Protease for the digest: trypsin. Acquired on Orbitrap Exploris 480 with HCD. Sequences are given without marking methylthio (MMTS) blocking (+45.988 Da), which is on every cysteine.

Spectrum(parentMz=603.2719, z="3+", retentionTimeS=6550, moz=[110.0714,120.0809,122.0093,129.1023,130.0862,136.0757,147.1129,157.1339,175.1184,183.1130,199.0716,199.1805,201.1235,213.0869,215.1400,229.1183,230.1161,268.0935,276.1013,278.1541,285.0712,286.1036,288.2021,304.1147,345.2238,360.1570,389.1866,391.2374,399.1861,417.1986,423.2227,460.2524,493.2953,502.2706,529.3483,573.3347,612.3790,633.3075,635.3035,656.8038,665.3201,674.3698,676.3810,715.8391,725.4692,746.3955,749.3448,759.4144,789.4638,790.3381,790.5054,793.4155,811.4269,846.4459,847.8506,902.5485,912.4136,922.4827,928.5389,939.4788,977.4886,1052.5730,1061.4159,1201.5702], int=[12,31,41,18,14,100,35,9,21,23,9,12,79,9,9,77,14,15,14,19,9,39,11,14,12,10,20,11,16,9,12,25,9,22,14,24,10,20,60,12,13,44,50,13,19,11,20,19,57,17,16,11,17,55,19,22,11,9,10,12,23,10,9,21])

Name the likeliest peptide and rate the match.
LDCTQCLQHPWLMK
P(correct): 0.90

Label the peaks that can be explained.
147.1129,y1
278.1541,y2
391.2374,y3
674.3698,y5
811.4269,y6
939.4788,y7
1052.5730,y8
1201.5702,y9
665.3201,y10++
715.8391,y11++
790.3381,y12++
847.8506,y13++
229.1183,b2
129.1023,y1-H2O
130.0862,y1-NH3
656.8038,y10-NH3++
201.1235,a2
110.0714,imm H

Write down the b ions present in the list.
b2.